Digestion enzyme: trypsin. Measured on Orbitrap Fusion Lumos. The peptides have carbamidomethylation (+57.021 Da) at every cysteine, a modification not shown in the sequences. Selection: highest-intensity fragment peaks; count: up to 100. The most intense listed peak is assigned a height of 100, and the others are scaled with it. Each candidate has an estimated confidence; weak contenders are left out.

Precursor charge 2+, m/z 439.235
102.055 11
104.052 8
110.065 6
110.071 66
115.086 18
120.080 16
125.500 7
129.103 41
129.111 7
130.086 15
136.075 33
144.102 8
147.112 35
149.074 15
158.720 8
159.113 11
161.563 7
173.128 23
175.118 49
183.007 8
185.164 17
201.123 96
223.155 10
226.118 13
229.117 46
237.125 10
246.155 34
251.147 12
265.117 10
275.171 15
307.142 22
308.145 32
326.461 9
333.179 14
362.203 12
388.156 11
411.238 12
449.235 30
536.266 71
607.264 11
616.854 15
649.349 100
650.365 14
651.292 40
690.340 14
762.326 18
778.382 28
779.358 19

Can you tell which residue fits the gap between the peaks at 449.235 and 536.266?
gap=87.031; residue=serine (S); residue mass=87.032

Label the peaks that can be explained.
[(102.055, "E immonium"), (129.103, "y1-18"), (130.086, "y1-17"), (147.112, "y1"), (201.123, "a2"), (229.117, "b2"), (275.171, "y3"), (362.203, "y4"), (449.235, "y5"), (536.266, "y6"), (649.349, "y7")]

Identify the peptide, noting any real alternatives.
VEISSSGAK
Chance of being right: 0.99
Alternative assignments: none